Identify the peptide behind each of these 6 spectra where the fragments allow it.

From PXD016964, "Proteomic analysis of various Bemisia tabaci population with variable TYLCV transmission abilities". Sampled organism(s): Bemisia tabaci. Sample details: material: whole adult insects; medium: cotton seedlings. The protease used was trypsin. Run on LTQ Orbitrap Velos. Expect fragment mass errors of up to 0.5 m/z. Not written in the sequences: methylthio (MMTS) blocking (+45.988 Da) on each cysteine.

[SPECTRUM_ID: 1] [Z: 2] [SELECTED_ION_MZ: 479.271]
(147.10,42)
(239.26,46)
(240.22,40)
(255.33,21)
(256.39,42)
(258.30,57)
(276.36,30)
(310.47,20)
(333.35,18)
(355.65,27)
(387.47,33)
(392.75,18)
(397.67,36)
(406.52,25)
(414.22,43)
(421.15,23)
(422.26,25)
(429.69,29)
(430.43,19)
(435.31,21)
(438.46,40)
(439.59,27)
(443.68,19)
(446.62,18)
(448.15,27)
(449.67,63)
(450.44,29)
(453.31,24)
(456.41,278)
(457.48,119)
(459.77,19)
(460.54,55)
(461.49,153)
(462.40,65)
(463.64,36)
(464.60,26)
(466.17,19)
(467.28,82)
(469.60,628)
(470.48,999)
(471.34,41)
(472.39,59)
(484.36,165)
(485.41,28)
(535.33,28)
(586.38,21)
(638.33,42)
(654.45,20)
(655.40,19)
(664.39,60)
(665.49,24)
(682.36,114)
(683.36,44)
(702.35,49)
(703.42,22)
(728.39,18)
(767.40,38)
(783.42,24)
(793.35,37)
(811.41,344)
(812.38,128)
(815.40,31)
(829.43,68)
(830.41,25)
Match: VRVEPTEK - 0.85
Modified residues: none | Bond coverage: 4 of 7 | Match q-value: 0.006 | Neutral mass: 956.527 Da | Order not shown by the fragments: V1-R2, V3-E4, P5-T6
Peak labels:
y1: 147.10
y6: 702.35
b4: 484.36
b6: 682.36
b7: 811.41
b4-NH3: 467.28
b6-H2O: 664.39
b7-H2O: 793.35
a7: 783.42
prec-H2O²⁺: 470.48
b4+i: 485.41
b6+i: 683.36
y6+i: 703.42
b7+i: 812.38

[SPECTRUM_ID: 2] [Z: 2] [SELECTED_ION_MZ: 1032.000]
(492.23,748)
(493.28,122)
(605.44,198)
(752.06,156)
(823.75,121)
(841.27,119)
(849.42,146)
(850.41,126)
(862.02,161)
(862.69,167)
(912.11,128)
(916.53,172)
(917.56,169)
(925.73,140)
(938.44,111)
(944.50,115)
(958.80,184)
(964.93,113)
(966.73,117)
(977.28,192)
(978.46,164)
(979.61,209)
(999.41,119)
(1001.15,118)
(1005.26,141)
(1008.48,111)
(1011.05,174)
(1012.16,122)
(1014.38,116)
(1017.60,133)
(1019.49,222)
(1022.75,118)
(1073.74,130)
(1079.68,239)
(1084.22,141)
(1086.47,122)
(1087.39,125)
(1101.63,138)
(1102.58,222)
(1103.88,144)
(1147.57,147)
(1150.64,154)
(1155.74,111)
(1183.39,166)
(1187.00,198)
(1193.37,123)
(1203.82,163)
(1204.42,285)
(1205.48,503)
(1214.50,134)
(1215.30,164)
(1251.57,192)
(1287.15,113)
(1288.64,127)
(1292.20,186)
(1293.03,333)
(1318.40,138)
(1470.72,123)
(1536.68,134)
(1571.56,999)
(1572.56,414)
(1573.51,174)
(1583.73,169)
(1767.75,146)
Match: unidentified
Neutral mass: 2061.985 Da

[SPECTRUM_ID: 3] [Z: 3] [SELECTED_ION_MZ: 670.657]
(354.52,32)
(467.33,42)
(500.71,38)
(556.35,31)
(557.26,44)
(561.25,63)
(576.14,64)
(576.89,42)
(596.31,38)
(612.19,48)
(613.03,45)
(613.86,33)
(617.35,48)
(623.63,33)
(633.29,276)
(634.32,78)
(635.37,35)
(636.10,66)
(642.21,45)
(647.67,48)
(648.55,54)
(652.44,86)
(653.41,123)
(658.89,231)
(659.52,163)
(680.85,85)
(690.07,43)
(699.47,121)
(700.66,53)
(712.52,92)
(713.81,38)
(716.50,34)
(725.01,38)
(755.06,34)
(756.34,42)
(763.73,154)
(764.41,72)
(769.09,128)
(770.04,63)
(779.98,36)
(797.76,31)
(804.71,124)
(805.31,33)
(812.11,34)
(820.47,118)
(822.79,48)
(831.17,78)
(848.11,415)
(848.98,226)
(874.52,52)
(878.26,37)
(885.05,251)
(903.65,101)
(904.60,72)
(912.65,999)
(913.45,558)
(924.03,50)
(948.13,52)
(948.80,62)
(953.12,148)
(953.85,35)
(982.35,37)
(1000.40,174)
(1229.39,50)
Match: unassigned
Neutral mass: 2008.949 Da

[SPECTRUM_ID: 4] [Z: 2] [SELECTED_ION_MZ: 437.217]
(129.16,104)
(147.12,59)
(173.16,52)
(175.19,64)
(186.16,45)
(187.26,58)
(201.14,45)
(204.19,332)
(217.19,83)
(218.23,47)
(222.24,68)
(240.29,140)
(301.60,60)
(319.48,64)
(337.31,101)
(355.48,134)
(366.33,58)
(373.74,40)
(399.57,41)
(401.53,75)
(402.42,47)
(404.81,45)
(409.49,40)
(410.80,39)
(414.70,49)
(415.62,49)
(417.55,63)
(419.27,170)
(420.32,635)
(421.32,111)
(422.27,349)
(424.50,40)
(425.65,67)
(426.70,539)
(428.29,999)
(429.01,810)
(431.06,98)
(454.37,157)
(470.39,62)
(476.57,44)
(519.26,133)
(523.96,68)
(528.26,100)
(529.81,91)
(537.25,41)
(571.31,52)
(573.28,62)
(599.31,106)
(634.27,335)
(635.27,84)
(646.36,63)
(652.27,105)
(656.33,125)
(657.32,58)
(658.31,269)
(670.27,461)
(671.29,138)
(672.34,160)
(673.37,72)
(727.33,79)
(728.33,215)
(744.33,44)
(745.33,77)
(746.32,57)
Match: [Gln->pyro-Glu]-QKDVTDGK - 0.90
Modified residues: cyclisation to pyroglutamate on the N-terminus | Bond coverage: 5 of 7 | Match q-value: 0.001 | From protein: Small ribosomal subunit protein uS13 (BEMITA_LOCUS12662, A0A9P0AJF9) | Neutral mass: 872.419 Da | Order not shown by the fragments: Q1-K2, T5-D6
Peak labels:
y1: 147.12
y2: 204.19
y4: 420.32
y5: 519.26
y6: 634.27
b2: 240.29
b4: 454.37
b6: 670.27
b7: 727.33
y1-H2O: 129.16
y2-H2O: 186.16
y2-NH3: 187.26
b2-H2O: 222.24
b3-H2O: 337.31
b5-H2O: 537.25
b6-H2O: 652.27
prec-H2O²⁺: 428.29
y4+i: 421.32
y6+i: 635.27
b6+i: 671.29

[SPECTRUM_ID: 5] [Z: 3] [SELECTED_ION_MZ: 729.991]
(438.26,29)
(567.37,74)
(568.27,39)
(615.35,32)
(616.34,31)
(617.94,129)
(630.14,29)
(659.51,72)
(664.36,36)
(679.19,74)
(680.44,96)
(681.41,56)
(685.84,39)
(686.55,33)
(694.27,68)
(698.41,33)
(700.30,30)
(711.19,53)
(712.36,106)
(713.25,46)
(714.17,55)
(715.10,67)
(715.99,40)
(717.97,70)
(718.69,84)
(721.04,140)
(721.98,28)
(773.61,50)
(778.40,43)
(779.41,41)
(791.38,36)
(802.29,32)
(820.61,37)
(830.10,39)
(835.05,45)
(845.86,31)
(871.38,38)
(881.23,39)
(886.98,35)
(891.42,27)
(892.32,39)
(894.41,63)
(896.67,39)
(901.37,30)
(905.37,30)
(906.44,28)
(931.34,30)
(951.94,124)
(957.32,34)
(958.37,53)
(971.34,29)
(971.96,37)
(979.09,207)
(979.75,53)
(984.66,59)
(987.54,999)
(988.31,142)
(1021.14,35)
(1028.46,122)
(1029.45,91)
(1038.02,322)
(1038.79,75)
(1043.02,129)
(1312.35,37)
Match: no reliable match
Neutral mass: 2186.951 Da

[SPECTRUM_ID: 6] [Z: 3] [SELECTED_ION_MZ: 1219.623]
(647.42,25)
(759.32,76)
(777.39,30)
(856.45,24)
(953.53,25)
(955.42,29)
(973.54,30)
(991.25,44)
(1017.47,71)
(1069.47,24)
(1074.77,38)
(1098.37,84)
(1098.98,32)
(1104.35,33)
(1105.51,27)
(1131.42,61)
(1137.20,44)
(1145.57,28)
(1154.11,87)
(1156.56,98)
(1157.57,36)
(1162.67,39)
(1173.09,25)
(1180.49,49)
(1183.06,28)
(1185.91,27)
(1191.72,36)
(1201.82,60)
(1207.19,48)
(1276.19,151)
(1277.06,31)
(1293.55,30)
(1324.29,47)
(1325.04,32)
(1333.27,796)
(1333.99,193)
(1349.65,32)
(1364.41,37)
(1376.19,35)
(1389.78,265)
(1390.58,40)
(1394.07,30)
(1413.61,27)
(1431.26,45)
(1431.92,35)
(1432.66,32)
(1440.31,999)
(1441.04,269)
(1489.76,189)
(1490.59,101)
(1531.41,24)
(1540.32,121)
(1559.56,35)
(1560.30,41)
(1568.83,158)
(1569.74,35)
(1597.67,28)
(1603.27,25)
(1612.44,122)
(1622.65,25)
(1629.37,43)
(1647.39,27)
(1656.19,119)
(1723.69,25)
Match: no confident match
Neutral mass: 3655.847 Da